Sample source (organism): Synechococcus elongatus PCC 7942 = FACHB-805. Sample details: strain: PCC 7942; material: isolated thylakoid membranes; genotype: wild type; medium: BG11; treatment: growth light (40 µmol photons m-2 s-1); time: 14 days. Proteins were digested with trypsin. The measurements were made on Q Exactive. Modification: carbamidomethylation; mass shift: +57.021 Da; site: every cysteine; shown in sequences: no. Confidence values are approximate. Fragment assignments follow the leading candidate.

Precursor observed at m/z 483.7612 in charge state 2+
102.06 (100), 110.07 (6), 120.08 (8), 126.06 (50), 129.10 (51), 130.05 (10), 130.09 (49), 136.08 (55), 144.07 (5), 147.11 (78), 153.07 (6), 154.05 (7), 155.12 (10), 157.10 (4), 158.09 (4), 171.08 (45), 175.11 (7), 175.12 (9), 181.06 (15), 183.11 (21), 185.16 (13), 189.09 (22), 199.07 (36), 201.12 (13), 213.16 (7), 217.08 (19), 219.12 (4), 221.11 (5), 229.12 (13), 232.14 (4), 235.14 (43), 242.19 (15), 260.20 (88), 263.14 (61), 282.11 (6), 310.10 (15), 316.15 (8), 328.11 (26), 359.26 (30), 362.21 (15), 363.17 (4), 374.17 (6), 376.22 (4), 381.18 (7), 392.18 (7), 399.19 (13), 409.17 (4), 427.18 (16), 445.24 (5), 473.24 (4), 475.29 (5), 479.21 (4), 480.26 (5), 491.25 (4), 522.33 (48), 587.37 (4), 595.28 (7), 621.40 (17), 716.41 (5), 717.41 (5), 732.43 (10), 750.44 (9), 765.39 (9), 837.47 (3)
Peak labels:
102.06	a1
260.20	y2
147.11	y1
263.14	int(VY)
136.08	Imm-Y
129.10	y1-H2O
130.09	y1-NH3
522.33	y4
235.14	int(VY-CO)
199.07	b2-H2O
359.26	y3
328.11	b3-H2O
189.09	a2
217.08	b2
621.40	y5
427.18	b4-H2O
362.21	int(VYV)
242.19	y2-H2O
185.16	int(VL-CO)
229.12	int(EV)
201.12	int(EV-CO)
732.43	y6-H2O
750.44	y6
316.15	int(SEV)
392.18	int(EVY)
213.16	int(VL)
374.17	int(EVY-H2O)
475.29	int(VYVL)
491.25	int(EVYV)
376.22	int(YVL)
479.21	int(SEVY)
837.47	y7
Peptide call: ESEVYVLK
Match confidence: high
Also possible: n/a
Calculated mass: 965.5070 Da; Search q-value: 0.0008; Organism: Synechococcus elongatus; Precursor neutral mass: 965.508 Da; Peptide ends: one end was not made by the enzyme; Order not shown by the fragments: none